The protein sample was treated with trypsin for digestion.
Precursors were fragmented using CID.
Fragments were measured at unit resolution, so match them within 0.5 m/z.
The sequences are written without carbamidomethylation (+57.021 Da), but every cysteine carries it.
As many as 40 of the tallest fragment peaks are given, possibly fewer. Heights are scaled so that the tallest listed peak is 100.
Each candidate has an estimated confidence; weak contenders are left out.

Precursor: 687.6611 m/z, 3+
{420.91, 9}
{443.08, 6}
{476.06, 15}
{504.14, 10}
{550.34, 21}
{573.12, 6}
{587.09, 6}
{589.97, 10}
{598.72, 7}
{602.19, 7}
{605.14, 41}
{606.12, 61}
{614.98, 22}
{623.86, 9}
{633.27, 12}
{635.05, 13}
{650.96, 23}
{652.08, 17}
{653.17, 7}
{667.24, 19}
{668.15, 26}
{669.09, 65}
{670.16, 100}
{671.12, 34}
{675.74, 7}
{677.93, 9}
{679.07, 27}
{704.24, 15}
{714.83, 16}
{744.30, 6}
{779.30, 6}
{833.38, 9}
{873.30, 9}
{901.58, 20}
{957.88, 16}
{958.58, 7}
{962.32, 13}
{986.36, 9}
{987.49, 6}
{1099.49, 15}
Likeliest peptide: LGCGQVEELIEEAEDELK (confident)
Formula: C86H141N21O35S
Theoretical neutral mass: 2059.9620 Da
Precursor mass error: -0.2 ppm
Matched intensity: 41%
Observed mass: 2059.961 Da
Stretches of unproven order: L1-E7, D15-E16
Peak labels:
- 504.14: y4+
- 633.27: y5+
- 704.24: y6+
- 833.38: y7+
- 962.32: y8+
- 744.30: b7+
- 873.30: b8+
- 986.36: b9+
- 1099.49: b10+
- 550.34: b10++
- 614.98: b11++
- 779.30: b14++
- 901.58: b16++
- 957.88: b17++
- 670.16: b12-H2O++
- 714.83: b13++ or y12-H2O++
- 987.49: b9+ M+1